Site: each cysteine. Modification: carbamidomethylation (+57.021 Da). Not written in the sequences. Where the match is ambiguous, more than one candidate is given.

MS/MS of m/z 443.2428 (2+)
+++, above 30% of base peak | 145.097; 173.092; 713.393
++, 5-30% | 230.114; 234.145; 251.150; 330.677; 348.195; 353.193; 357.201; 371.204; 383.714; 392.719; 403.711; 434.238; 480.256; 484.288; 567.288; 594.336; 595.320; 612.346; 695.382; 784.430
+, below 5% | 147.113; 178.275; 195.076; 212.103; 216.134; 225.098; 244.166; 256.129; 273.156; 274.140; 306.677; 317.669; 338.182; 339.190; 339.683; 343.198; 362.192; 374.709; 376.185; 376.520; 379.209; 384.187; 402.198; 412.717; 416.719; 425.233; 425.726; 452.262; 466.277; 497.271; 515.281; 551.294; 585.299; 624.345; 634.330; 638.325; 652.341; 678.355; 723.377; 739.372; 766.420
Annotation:
- a2, 145.10
- y1, 147.11
- b2, 173.09
- int TQ-H2O, 212.10
- y2-H2O, 216.13
- int HS, 225.10
- int TQ, 230.11
- y2, 234.15
- int LH, 251.15
- b3-H2O, 256.13
- b3, 274.14
- y5++, 306.68
- b6-H2O++, 317.67
- int LHS, 338.18
- int TQL, 343.20
- y6-H2O++, 348.20
- y3-H2O, 353.19
- y6++, 357.20
- y3, 371.20
- int QLH, 379.21
- y7-H2O++, 383.71
- b4-H2O, 384.19
- y7++, 392.72
- b4, 402.20
- prec-H2O++, 434.24
- y4-H2O, 466.28
- int TQLH, 480.26
- y4, 484.29
- b5-H2O, 497.27
- b5, 515.28
- y5-H2O, 594.34
- y5-NH3, 595.32
- y5, 612.35
- a6, 624.35
- b6-H2O, 634.33
- b6, 652.34
- y6-H2O, 695.38
- y6, 713.39
- b7, 739.37
- y7-H2O, 766.42
- y7, 784.43
Sequences that fit:
1) TATQLHSK | 99%
Molecular formula: C37H64N12O13
Calculated monoisotopic mass: 884.4716 Da
Error: -0.6 ppm
Bonds covered: 7 of 7
From protein: Cyclin-dependent kinase 13 (CDK13, Q14004)
Position in protein: 670-677
Species: Homo sapiens
Neutral mass: 884.471 Da
Order not fixed by the main ion series: none

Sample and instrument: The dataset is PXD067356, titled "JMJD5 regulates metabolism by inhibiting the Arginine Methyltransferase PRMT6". The study covers Homo sapiens and Mus musculus. The sample: genotype: JMJD5 catalytically dead mutant. The protease here was trypsin. How were the spectra acquired? On Orbitrap Fusion Lumos, using HCD.